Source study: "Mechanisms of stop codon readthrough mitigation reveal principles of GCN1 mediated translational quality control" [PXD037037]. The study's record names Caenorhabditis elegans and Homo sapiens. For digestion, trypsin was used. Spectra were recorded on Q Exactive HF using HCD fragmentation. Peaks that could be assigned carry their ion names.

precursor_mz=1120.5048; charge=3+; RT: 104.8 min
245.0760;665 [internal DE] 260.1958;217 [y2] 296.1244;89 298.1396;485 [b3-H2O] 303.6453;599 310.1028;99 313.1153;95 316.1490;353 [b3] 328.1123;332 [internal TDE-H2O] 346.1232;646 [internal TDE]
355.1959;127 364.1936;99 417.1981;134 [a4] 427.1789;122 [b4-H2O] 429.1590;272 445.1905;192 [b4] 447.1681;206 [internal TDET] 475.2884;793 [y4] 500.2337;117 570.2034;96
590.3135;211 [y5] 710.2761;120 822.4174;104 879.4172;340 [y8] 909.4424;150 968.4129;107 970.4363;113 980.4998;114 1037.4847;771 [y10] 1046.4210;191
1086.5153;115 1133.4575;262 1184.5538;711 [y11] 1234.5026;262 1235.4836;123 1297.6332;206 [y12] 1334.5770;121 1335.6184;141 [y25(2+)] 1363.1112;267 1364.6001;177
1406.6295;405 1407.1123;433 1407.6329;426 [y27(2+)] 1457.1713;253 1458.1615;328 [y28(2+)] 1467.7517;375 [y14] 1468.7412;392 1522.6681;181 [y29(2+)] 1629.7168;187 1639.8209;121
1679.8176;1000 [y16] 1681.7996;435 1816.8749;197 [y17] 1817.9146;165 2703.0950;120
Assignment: VTDETSGCSLTCAQFHPDGLIFGTGTMDSQIK - fairly high, 90%
Calculated mass: 3358.5156 Da | Mass error: -6.8 ppm | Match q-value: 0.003